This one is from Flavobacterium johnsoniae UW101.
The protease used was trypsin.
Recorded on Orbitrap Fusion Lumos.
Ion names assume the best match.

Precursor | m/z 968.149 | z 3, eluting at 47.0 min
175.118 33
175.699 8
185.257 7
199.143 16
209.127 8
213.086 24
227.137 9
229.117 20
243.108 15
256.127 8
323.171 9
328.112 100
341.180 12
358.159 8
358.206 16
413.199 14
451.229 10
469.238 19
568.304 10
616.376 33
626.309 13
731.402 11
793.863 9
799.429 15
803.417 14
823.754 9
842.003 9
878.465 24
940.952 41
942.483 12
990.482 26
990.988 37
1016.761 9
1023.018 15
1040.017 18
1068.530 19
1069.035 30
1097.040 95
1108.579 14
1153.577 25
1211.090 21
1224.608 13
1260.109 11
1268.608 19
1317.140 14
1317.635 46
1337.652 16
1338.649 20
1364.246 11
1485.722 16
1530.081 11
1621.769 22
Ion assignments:
| m/z | ion |
|---|---|
| 175.118 | y1 +R |
| 803.417 | y6 |
| 940.952 | y15^2+ |
| 990.482 | y16^2+ +V |
| 1040.017 | y17^2+ +V |
| 1068.530 | y18^2+ +G |
| 1097.040 | y19^2+ +G |
| 1153.577 | y20^2+ +I |
| 1211.090 | y21^2+ +D |
| 1268.608 | y22^2+ +D |
| 1317.140 | y23^2+ +P |
| 942.483 | y7-NH3 |
| 1260.109 | y22-NH3^2+ |
| 328.112 | internal-PDD |
| 990.988 | y16^2+ isotope |
| 1069.035 | y18^2+ isotope |
Rank 1: VGLPDDIGGVVAFLC[Carbamidomethyl]TEEARW[Oxidation]INAQR (confidence 0.35)
Precursor neutral mass: 2901.425 Da